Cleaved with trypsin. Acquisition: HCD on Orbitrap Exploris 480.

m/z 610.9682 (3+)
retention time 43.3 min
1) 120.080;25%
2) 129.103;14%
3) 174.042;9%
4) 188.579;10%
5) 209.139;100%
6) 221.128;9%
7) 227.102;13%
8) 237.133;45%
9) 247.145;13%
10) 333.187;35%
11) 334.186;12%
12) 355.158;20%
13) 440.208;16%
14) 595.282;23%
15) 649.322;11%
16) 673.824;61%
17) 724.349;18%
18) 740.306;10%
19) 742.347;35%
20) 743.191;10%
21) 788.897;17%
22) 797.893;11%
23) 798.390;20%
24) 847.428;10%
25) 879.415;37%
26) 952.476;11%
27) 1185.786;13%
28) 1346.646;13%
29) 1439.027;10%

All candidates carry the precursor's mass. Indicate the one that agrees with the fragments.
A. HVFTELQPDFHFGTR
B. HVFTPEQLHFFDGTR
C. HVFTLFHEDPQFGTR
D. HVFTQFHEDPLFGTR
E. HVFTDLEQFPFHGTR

Candidate B. Matched b and y fragment ions: 10 for A, 12 for B, 7 for C, 7 for D and 7 for E.

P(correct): 99%
Ions assigned: immonium F = 120.08, a2 = 209.14, internal PE = 227.10, b2 = 237.13, internal VF = 247.15, y3 = 333.19, internal PEQ = 355.16, y7++ = 440.21, y5 = 595.28, y11++ = 673.82, y12++ = 724.35, y6 = 742.35, y13++ = 797.89, y13++ 13C = 798.39, y14++ = 847.43, y7 = 879.42, b8 = 952.48, y11 = 1346.65